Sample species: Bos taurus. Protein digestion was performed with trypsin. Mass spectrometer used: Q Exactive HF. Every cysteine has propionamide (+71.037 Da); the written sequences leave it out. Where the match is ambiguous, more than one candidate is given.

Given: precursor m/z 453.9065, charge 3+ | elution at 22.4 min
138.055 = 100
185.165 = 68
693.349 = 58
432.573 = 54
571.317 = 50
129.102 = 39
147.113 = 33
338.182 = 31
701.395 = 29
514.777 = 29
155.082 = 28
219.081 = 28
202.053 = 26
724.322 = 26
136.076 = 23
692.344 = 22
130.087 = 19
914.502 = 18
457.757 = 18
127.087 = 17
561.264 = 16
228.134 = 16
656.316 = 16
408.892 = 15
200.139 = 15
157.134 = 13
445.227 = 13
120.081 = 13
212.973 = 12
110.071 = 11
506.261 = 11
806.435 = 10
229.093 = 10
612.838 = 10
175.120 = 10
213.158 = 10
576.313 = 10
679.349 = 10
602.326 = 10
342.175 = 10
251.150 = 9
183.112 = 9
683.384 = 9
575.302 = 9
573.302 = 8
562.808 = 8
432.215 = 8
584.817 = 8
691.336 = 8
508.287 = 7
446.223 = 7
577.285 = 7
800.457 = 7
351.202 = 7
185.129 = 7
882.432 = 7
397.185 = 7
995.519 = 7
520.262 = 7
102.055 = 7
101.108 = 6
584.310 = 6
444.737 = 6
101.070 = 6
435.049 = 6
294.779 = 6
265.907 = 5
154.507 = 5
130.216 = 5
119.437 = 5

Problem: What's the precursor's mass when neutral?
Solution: The value is 1358.698 Da, the product of (m/z − 1.00728) and 3.

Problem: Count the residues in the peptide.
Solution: Length: 12 residues.

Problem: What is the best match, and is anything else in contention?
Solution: {"AM(ox)LNNVVRPSDK": "high, 99%"}

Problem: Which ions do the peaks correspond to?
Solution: 101.108 [imm K], 129.102 [y1-H2O], 130.087 [y1-NH3], 147.113 [y1], 155.082 [b2-CH4SO], 219.081 [b2], 342.175 [internal LNN], 351.202 [y6^2], 432.573 [precursor-CH4SO^3], 446.223 [y4], 457.757 [y8^2], 506.261 [y9-NH3^2], 514.777 [y9^2], 562.808 [y10-NH3^2], 571.317 [y10^2], 584.310 [y5-H2O], 602.326 [y5], 683.384 [y6-H2O], 701.395 [y6], 800.457 [y7], 914.502 [b8]

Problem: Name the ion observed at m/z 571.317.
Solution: The signal at m/z 571.317 is annotated y10^2: the last 10 residues (LNNVVRPSDK), charge 2+.

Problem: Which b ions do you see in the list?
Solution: b2 and b8.